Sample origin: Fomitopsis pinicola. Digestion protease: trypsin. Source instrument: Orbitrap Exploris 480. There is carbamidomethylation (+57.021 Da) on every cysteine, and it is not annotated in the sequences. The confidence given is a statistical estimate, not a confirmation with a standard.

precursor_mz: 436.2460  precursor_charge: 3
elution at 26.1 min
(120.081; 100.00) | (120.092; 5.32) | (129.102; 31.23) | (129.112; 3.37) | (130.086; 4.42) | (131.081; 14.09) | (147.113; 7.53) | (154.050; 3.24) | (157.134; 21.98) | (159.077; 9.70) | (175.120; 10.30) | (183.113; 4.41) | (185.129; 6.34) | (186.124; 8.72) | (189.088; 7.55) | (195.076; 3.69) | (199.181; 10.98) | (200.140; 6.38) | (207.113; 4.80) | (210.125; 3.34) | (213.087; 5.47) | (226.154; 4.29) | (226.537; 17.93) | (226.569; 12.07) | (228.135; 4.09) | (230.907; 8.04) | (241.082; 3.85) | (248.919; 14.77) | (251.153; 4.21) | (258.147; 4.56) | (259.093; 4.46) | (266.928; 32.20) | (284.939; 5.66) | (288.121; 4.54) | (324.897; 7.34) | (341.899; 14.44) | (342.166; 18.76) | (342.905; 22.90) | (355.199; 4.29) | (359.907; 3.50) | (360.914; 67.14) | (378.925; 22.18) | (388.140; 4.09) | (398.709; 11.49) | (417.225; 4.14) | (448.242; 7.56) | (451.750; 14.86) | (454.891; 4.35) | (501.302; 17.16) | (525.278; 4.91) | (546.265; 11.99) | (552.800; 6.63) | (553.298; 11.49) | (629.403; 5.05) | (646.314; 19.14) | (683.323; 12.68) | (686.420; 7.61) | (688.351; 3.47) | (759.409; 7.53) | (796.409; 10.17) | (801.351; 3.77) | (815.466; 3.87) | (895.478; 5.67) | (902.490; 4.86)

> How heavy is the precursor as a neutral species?
1305.716 Da, the result of (m/z minus 1.00728) times 3.

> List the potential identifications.
1) ALQVVLHEQGGR | 0.99

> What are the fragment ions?
m/z 129.11: imm. R
m/z 157.13: a2
m/z 175.12: y1
m/z 185.13: b2
m/z 342.17: y6^2
m/z 398.71: y7^2
m/z 417.23: y4
m/z 448.24: y8^2
m/z 546.27: y5
m/z 552.80: y10-H2O^2
m/z 553.30: y10-NH3^2
m/z 683.32: y6
m/z 796.41: y7
m/z 895.48: y8

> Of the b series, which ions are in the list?
b2.

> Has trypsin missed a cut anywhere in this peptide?
No, none.

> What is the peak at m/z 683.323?
m/z 683.323 is identified as y6, representing the last 6 residues (HEQGGR), charge 1+.

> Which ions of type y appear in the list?
y1, y4, y5, y6, y7 and y8.